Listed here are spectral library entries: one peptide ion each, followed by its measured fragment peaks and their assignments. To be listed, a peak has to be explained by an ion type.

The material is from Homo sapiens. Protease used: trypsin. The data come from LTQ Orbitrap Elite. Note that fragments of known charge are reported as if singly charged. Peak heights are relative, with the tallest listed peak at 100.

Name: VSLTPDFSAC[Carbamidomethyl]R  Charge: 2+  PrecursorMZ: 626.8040
120.081 7 immonium F
187.107 9 b2+
282.181 18 b3-H2O+
284.162 5 internal SLT-H2O
300.195 4 b3+
302.169 6 internal SLT
401.237 6 b4+
477.208 7 y8++
493.219 5 y4+
640.296 8 y5+
852.367 100 y7+
953.422 17 y8+
1066.516 6 y9+
ID confidence: secure, 99%

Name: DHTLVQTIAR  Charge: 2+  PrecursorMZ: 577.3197
110.071 12 immonium H
175.120 16 y1+
225.099 20 a2+
253.092 74 b2+
336.132 17 b3-H2O+
354.140 11 b3+
460.292 8 y4+
519.802 8 y9++
687.414 27 y6+
800.509 43 y7+
883.522 12 y8-H2O+
901.546 65 y8+
1020.598 22 y9-H2O+
1153.636 100 p+
ID confidence: secure, 99%

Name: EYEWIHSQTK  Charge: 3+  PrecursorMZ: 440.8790
110.071 12 immonium H
129.103 14 y1-H2O+
136.076 75 immonium Y
147.113 16 y1+
159.092 22 immonium W
265.119 15 a2+
357.201 18 y6++
450.242 34 y7++
463.252 24 y4+
514.760 9 y8++
600.310 100 y5+
713.402 10 y6+
1010.505 58 y8-H2O+
ID confidence: secure, 99%